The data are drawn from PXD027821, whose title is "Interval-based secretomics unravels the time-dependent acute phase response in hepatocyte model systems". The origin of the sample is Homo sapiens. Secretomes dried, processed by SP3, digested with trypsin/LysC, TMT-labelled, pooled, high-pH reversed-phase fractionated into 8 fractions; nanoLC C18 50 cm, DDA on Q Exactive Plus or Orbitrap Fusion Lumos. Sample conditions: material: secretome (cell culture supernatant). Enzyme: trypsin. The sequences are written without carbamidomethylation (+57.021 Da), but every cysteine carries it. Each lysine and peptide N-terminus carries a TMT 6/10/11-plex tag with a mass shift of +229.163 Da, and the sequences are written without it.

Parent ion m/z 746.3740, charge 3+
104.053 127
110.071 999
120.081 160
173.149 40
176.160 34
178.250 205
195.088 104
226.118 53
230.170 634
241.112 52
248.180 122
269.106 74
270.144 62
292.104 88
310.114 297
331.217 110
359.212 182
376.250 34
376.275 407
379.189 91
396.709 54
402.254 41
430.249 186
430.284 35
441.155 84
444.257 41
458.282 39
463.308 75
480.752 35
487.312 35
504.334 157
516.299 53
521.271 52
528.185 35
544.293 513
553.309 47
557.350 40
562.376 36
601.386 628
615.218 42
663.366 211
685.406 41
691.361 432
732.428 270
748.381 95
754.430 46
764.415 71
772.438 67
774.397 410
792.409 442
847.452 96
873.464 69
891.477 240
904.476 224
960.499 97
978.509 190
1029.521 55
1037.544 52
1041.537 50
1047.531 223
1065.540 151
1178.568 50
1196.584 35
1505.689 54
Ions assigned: 376.275: y1, 504.334: y2, 601.386: y3, 732.428: y4, 847.452: y5, 904.476: y6, 1041.537: y7, 521.271: y7^2+, 359.212: b1, 430.249: b2, 544.293: b3, 691.361: b4, 792.409: b5, 891.477: b6, 978.509: b7, 1065.540: b8, 1196.584: b9, 1505.689: b12, 487.312: y2-NH3, 774.397: b5-H2O, 873.464: b6-H2O, 960.499: b7-H2O, 1047.531: b8-H2O, 1178.568: b9-H2O, 331.217: a1, 402.254: a2, 516.299: a3, 663.366: a4, 764.415: a5, 1037.544: a8, 195.088: int(HG), 226.118: int(PQ), 241.112: int(MH-CO), 269.106: int(MH), 310.114: int(HGD), 441.155: int(MHGD), 104.053: immonium M, 110.071: immonium H, 120.081: immonium F, 230.170: cleaved tag
Top candidate: EANFTVSSMHGDMPQK
Estimated confidence: high, 99%
Next best: none
Mods: only the fixed ones; Molecular formula: C90[13C]8H155N23[15N]2O30S2; Theoretical neutral mass: 2236.1022 Da; Mass error: -0.9 ppm; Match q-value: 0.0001; Protein's organism: Homo sapiens; Observed mass: 2236.100 Da